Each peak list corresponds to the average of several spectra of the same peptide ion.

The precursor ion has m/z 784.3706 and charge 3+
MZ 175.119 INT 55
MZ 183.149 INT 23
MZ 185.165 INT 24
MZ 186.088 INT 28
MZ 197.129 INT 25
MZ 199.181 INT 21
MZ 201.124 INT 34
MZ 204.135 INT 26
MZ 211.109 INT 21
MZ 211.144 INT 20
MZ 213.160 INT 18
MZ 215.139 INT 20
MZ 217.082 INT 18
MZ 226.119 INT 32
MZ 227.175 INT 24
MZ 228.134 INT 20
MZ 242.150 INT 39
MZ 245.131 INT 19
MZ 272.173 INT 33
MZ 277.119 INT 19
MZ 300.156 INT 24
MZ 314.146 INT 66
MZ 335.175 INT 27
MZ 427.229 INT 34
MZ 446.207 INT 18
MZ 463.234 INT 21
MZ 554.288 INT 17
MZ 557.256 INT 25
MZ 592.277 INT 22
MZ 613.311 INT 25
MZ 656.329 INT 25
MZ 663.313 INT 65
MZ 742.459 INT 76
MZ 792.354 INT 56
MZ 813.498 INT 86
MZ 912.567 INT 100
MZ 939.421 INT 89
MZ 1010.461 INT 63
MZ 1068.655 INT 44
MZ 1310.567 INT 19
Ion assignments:
ion	m/z
y2	204.14
y3	335.18
y4	463.23
y5	592.28
y6	663.31
y7	792.35
y8	939.42
y9	1010.46
y12	1310.57
b2	186.09
b3	314.15
b4	427.23
b5	613.31
y4-NH3	446.21
Match: ANQLWSEVLDNAAFEAEQMGK
Chance of being right: 99%
Modified residues: none
Elemental formula: C102H155N27O35S
Calculated mass: 2350.0900 Da
Share of listed intensity explained: 39%
Protein's organism: Escherichia coli

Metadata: Sample organism: Escherichia coli. The experiment used HCD for fragmentation.